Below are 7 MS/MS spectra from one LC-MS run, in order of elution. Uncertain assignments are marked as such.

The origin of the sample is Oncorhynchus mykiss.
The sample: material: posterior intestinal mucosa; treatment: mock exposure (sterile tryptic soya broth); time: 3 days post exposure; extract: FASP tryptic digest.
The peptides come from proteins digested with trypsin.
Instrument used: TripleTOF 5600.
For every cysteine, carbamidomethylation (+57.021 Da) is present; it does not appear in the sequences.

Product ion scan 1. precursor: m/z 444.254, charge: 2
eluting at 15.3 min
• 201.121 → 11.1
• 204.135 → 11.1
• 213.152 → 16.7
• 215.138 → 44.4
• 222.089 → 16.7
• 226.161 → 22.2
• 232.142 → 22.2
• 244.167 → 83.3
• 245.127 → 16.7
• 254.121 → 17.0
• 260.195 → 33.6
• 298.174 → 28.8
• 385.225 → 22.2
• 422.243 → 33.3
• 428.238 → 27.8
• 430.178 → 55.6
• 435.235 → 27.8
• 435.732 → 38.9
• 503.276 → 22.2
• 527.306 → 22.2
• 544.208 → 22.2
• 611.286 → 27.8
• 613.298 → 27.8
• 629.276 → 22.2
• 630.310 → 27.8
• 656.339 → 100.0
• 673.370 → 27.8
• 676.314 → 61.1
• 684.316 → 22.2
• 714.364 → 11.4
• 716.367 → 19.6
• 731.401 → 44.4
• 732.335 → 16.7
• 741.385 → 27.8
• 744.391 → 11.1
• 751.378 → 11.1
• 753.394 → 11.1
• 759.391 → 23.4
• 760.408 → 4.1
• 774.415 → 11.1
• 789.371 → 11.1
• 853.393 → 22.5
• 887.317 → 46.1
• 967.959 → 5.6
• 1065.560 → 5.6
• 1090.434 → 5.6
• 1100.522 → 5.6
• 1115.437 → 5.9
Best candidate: no peptide assigned

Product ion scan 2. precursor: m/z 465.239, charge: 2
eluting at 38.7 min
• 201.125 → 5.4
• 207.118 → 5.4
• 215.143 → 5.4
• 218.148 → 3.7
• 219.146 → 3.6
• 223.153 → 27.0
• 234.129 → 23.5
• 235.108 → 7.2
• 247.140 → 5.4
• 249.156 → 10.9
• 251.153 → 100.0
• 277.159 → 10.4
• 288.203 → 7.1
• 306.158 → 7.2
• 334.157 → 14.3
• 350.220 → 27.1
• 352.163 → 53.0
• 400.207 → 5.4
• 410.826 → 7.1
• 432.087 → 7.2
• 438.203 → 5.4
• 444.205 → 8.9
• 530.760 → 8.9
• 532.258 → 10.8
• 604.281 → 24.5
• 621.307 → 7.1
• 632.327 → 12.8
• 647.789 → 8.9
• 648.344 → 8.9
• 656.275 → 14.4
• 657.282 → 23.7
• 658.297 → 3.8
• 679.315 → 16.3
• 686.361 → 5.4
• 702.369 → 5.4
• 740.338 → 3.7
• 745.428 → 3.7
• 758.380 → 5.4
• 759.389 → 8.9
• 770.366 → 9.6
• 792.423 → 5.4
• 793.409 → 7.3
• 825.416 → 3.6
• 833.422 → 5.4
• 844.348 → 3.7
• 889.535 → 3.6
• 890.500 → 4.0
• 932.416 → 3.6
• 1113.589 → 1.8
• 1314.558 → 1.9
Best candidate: HIFPEMR, probability 0.60 or something unlisted, probability 0.40
Ions assigned:
223.153,a2+
251.153,b2+
306.158,y2+
532.258,y4+
679.315,y5+
792.423,y6+

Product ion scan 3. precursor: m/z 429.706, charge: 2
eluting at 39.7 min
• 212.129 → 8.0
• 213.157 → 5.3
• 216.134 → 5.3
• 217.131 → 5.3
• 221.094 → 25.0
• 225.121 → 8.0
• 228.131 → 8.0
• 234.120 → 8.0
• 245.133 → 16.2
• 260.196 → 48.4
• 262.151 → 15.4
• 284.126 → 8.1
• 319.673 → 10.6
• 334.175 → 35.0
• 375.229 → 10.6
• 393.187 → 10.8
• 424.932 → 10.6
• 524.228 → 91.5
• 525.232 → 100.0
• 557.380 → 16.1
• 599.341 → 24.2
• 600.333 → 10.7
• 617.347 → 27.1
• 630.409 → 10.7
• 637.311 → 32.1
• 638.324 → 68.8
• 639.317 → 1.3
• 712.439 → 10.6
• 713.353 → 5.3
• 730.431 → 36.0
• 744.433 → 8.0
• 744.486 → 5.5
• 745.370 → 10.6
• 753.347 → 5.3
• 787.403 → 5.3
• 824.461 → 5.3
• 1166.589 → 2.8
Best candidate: GYIMMSR selected as M+1, probability 0.60 or something unlisted, probability 0.40
Ions assigned:
221.094,b2+
262.151,y2+
334.175,b3+
393.187,y3+
524.228,y4+
525.232,y4+ isotope
637.311,y5+

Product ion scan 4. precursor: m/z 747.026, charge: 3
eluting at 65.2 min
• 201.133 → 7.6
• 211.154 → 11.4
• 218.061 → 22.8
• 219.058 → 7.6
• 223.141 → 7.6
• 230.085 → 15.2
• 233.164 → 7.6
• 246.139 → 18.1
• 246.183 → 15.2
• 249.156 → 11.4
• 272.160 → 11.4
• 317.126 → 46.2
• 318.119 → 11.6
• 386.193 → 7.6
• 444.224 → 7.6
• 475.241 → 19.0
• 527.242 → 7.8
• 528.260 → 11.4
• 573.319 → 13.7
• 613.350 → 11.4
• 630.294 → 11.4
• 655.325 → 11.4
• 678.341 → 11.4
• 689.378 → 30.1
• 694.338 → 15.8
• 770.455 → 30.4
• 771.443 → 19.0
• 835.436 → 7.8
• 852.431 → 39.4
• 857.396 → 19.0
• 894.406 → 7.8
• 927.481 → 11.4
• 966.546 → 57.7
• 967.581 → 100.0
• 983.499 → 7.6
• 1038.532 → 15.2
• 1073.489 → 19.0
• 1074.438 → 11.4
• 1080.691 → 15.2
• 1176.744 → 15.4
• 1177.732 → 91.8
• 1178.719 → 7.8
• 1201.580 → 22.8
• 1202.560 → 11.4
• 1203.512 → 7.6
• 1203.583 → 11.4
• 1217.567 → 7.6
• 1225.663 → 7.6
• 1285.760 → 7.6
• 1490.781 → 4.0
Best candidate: DIIHSQYTDQWYTLNDVK, probability 0.90
Ions assigned:
246.183,y2+
689.378,y6+
694.338,b6+
835.436,y7-NH3+
852.431,y7+
1038.532,y8+
1073.489,b9+

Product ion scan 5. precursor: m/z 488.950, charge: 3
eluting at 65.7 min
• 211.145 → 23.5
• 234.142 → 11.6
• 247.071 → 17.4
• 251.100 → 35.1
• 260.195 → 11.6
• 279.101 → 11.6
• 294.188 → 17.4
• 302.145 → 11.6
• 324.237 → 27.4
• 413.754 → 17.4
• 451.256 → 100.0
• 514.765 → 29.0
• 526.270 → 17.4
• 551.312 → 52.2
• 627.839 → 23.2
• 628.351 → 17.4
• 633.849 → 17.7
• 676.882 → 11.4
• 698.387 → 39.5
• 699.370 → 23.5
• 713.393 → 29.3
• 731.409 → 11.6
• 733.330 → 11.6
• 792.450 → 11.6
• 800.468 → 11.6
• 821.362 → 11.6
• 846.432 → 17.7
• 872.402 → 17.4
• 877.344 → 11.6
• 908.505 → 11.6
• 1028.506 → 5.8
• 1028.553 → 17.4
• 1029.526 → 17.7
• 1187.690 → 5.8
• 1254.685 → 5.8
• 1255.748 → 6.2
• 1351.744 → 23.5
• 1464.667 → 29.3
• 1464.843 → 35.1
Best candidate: IPLLSDLTHQISK, probability 0.50 or something unlisted, probability 0.50
Ions assigned:
211.145,b2+
234.142,y2+
451.256,y12+++
514.765,y9++
551.312,b10-NH3++
627.839,y11++
713.393,y6+
1028.553,y9+
1254.685,y11+
1351.744,y12+

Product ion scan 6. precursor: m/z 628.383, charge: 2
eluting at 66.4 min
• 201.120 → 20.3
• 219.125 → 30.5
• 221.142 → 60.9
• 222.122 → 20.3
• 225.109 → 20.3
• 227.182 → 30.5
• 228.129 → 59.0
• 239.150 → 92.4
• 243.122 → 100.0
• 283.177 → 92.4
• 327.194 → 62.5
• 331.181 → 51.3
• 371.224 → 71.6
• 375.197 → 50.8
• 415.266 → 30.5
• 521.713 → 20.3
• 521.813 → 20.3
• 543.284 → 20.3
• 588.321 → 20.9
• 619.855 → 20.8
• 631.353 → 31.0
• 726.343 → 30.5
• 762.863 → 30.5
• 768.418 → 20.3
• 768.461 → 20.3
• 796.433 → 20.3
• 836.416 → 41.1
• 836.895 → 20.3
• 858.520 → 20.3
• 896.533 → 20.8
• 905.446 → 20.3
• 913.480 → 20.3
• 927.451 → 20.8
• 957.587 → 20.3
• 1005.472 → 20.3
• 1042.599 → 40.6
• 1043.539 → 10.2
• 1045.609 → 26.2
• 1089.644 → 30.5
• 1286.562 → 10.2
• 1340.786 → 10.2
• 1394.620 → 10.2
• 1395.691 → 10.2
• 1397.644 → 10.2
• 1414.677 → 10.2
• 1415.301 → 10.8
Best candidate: unassigned

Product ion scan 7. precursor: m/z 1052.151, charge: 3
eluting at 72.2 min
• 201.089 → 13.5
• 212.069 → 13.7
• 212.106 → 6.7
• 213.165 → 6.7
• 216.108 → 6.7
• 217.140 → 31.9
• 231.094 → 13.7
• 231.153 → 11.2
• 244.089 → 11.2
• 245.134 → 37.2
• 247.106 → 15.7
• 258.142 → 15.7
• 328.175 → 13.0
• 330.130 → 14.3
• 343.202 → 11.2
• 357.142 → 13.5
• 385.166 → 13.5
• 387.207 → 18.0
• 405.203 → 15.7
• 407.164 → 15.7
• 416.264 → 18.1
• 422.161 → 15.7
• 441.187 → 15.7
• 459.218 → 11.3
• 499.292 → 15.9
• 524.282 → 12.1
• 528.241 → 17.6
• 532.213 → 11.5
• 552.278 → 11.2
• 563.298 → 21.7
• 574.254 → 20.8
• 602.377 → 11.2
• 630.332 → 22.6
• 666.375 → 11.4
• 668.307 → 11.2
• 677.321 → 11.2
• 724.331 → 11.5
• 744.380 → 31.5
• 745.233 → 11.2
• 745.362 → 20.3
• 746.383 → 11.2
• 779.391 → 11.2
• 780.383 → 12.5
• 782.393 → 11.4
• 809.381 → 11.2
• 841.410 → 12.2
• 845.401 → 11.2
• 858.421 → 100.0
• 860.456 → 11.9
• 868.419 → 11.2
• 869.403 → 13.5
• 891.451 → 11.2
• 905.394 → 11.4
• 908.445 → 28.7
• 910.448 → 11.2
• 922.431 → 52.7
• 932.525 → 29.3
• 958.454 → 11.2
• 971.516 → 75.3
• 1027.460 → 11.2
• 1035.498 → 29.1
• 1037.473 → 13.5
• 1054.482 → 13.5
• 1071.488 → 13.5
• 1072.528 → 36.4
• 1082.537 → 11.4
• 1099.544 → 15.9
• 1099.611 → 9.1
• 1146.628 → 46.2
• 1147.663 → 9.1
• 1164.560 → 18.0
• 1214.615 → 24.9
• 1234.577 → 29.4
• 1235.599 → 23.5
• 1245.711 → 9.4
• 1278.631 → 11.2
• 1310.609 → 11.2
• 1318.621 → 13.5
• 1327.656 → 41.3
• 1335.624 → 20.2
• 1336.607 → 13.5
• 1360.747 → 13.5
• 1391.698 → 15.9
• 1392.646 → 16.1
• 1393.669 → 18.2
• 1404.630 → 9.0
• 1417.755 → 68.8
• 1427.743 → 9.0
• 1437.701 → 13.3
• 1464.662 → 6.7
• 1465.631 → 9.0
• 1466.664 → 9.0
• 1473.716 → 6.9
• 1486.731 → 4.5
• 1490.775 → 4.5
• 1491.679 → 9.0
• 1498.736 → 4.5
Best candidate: KEFFLNEYYTEAEVNNQINNMM[Oxidation]QIR, probability 0.85 or KEFFLNEYYTEAEVNNQINNM[Oxidation]MQIR, probability 0.05
Positional isomers that this scan does not fully resolve.
Ions assigned (best match):
258.142,b2+
387.207,b3-H2O+
416.264,y3+
524.282,a4+
552.278,b4+
563.298,y4+
630.332,y5-CH4SO+
668.307,b10++
677.321,y5-NH3+
724.331,b11-NH3++
744.380,y6-CH4SO+
858.421,y7-CH4SO+
905.394,y7-NH3+
908.445,b7+
922.431,y7+
1035.498,y8+
1054.482,b8-NH3+
1234.577,b9+
1318.621,b10-NH3+
1327.656,y11-CH4SO+
1335.624,b10+
1464.662,b11+
1473.716,y12-NH3+